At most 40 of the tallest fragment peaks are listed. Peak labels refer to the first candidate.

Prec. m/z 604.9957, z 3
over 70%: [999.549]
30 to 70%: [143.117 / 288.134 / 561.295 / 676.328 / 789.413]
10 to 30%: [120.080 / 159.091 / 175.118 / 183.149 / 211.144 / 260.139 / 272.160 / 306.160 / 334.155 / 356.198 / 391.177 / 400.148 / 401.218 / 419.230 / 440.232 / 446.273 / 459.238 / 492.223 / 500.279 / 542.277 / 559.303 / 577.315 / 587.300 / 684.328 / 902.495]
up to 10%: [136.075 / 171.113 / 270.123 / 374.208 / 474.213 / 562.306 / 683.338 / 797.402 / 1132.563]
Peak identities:
175.118  y1
446.273  y4
561.295  y5
676.328  y6
789.413  y7
902.495  y8
999.549  y9
500.279  y9^2+
171.113  b2
683.338  b7-H2O
684.328  b7-NH3
797.402  b8-NH3
143.117  a2
183.149  int LP-CO
211.144  int LP
272.160  int SAL
Candidates: {"GLLSDNTLPLLN(deam)DSALR": 0.99}
Modified residues: deamidation on N12
Molecular formula: C78H133N21O28
Calculated monoisotopic mass: 1811.9629 Da
Error: +1.3 ppm
Intensity explained: 55%
Cleavages seen: 8 of 16
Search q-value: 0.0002
Source protein: SAM domain-containing protein (KIW84_052208, A0A9D4WM32)
Residues: 221-237
Species: Pisum sativum
Measured neutral mass: 1811.965 Da

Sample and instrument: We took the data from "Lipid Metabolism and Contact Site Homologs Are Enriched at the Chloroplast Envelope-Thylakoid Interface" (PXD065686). The sample under study is from Lathyrus oleraceus. Experimental condition: material: chloroplast membrane fraction; extract: sucrose gradient membrane fraction, in-gel tryptic digest. Proteolysis was carried out with trypsin. MS used: Orbitrap Eclipse.